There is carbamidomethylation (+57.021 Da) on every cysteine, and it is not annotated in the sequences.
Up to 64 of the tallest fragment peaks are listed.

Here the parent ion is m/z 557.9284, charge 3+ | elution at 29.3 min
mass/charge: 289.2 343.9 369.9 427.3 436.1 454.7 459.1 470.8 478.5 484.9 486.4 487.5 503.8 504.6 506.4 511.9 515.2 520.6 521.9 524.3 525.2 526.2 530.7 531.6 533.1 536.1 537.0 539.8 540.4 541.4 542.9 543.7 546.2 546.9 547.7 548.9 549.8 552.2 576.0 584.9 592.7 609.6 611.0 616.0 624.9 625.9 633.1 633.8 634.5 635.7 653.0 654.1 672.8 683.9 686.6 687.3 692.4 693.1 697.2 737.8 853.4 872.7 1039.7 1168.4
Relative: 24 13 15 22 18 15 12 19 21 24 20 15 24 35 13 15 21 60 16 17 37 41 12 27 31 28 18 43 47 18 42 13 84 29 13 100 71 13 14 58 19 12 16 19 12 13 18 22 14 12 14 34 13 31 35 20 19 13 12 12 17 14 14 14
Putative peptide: LVHQPYDDAENTGGR (0.99)
Molecular formula: C70H106N22O26; Monoisotopic mass: 1670.7649 Da; Intensity explained: 21%; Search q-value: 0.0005; Taxon: Trypanosoma brucei; Neutral mass: 1670.763 Da; Stretches of unproven order: L1-Q4, P5-Y6, N11-T12, G13-R15
Fragment annotation: b9^2 or y14^3 (520.6), b10^2 (584.9), y5 (504.6), b8^2 (484.9), y3 (289.2), b7^2 (427.3), b4 (478.5), y5-18 (486.4), b12^2 (692.4), b6^2 (369.9), b9 (1039.7), precursor-18^3 (552.2)

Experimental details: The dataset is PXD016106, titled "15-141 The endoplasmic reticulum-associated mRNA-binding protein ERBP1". Sampled organism(s): Trypanosoma brucei. Proteolytic enzyme: trypsin. MS instrument: LTQ Orbitrap | fragmentation: CID. Fragment m/z values are accurate only to about 0.5.